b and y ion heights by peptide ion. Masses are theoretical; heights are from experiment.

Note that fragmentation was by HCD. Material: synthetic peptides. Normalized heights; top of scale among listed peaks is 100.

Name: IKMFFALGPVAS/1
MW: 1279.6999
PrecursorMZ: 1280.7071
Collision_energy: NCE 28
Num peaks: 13
242.186 13 b2
373.208 31 y4
430.230 26 y5
543.314 22 y6
614.351 16 y7
667.364 27 b5
738.401 84 b6
761.419 18 y8
851.485 100 b7
908.488 64 y9
908.506 64 b8
1104.627 16 b10
1175.665 14 b11

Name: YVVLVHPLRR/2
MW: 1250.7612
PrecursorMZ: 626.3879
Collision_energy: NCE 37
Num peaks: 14
175.119 100 y1
263.139 67 b2
339.712 15 y5++
362.207 44 b3
389.246 13 y6++
445.788 23 y7++
475.292 19 b4
495.322 19 y8++
541.357 28 y4
678.416 22 y5
777.484 15 y6
890.568 18 y7
989.637 11 y8
1077.657 9 b9

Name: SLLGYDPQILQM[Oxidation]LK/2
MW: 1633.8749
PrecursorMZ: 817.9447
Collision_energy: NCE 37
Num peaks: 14
147.113 12 y1
201.123 100 b2
260.197 9 y2
314.207 11 b3
371.229 8 b4
407.232 23 y3
493.789 16 y8++
535.291 19 y4
648.375 32 y5
761.459 20 y6
889.518 7 y7
986.570 52 y8
1101.597 9 y9
1321.682 6 y11

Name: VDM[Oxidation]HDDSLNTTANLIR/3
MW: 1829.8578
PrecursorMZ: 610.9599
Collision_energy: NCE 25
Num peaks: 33
175.119 11 y1
215.103 3 b2
258.169 1 y4++
288.203 13 y2
293.687 2 y5++
344.211 7 y6++
362.138 1 b3
365.129 1 b6++
394.735 8 y7++
401.287 10 y3
408.645 6 b7++
451.756 6 y8++
465.187 5 b8++
499.197 3 b4
515.330 48 y4
522.209 31 b9++
572.732 26 b10++
586.367 100 y5
623.256 2 b11++
658.775 1 b12++
687.415 73 y6
715.796 2 b13++
729.251 7 b6
772.338 5 b14++
788.462 41 y7
816.283 29 b7
828.880 1 b15++
866.402 2 y15++
902.505 28 y8
929.367 25 b8
1043.410 18 b9
1144.458 3 b10
1316.542 1 b12

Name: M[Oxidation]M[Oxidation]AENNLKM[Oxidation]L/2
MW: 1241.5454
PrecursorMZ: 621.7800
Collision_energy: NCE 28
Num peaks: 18
132.102 5 y1
279.137 100 y2
295.078 68 b2
366.115 25 b3
407.232 62 y3
495.158 24 b4
520.316 14 y4
548.262 5 y9++
556.233 37 b9++
609.201 12 b5
634.359 12 y5
723.244 26 b6
748.402 30 y6
836.328 65 b7
877.445 36 y7
948.482 75 y8
964.423 50 b8
1095.517 8 y9

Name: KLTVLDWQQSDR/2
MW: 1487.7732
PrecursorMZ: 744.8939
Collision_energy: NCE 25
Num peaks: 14
175.119 28 y1
242.186 26 b2
343.234 18 b3
442.302 28 b4
555.386 22 b5
633.295 9 y5
670.413 41 b6
680.846 6 y11++
819.374 75 y6
934.401 74 y7
1047.485 94 y8
1146.554 26 y9
1247.601 100 y10
1360.686 34 y11

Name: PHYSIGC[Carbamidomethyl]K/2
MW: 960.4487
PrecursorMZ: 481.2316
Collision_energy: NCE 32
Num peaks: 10
147.113 48 y1
235.119 69 b2
307.143 19 y2
364.165 30 y3
432.705 100 y7++
477.249 16 y4
564.281 30 y5
655.320 66 b6
727.344 93 y6
864.403 24 y7

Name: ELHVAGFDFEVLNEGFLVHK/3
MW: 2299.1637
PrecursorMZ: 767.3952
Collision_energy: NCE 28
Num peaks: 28
147.113 26 y1
284.172 50 y2
380.193 41 b3
383.240 19 y3
472.253 12 y8++
479.261 23 b4
508.745 8 b9++
528.795 28 y9++
550.298 16 b5
573.267 49 b10++
578.330 13 y10++
622.801 27 b11++
643.393 8 y5
700.414 46 y6
773.899 16 y13++
829.457 30 y7
869.415 37 b8
875.944 11 y15++
902.931 11 b16++
911.462 34 y16++
943.500 100 y8
960.996 28 y17++
1016.484 23 b9
1029.526 12 y18++
1056.584 60 y9
1145.526 70 b10
1155.652 18 y10
1244.595 42 b11

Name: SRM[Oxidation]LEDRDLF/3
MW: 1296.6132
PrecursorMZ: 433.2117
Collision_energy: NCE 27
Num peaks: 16
166.086 57 y1
196.092 5 b3++
244.140 4 b2
279.170 2 y2
317.155 1 b5++
391.176 16 b3
452.719 2 b7++
504.260 14 b4
510.232 100 b8++
550.298 3 y4
566.774 47 b9++
605.798 1 y9++
633.302 2 b5
665.325 26 y5
748.329 1 b6
794.368 7 y6

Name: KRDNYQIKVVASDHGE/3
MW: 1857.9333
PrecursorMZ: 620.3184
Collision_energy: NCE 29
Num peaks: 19
148.060 43 y1
205.082 3 y2
342.141 5 y3
403.201 5 b6++
459.743 3 b7++
471.238 3 y9++
523.791 10 b8++
573.325 12 b9++
615.237 7 y6
622.859 4 b10++
714.305 13 y7
730.362 3 y13++
759.407 17 b13++
805.395 9 b6
813.374 13 y8
856.447 10 b15++
865.926 100 y15++
918.479 5 b7
1054.553 4 y10

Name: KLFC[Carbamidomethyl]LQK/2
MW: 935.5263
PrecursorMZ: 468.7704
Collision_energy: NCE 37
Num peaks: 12
147.113 53 y1
242.186 16 b2
275.171 47 y2
348.181 2 y5++
388.255 52 y3
389.255 22 b3
548.286 58 y4
549.285 34 b4
662.369 16 b5
695.354 100 y5
790.428 3 b6
808.439 57 y6

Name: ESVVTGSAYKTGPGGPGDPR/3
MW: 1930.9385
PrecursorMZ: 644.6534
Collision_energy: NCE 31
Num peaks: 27
175.119 4 y1
217.082 6 b2
271.140 1 y5++
272.172 100 y2
316.150 11 b3
376.688 1 y8++
415.219 3 b4
516.266 1 b5
519.770 1 y11++
541.273 2 y5
598.294 1 y6
601.302 2 y12++
636.820 2 y13++
655.316 1 y7
660.320 1 b7
680.336 2 y14++
708.847 9 y15++
731.357 1 b8
752.369 4 y8
759.371 16 y16++
808.905 6 y17++
809.390 10 y9
830.894 1 b18++
858.439 3 y18++
910.438 6 y10
1038.533 2 y11
1201.596 1 y12

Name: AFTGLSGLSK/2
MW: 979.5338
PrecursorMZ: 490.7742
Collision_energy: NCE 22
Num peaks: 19
147.113 1 y1
219.113 37 b2
234.145 3 y2
302.687 1 y6++
320.160 12 b3
347.229 1 y3
377.182 1 b4
381.721 18 y8++
404.250 4 y4
455.256 8 y9++
490.266 3 b5
491.282 19 y5
577.298 1 b6
604.366 7 y6
661.388 34 y7
747.404 1 b8
762.436 100 y8
834.436 1 b9
909.504 2 y9

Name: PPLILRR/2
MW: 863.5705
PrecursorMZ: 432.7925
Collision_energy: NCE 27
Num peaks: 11
175.119 29 y1
195.113 2 b2
308.197 4 b3
335.740 5 y5++
384.266 100 y6++
421.281 4 b4
444.304 5 y3
557.388 6 y4
670.472 9 y5
690.466 16 b6
767.525 17 y6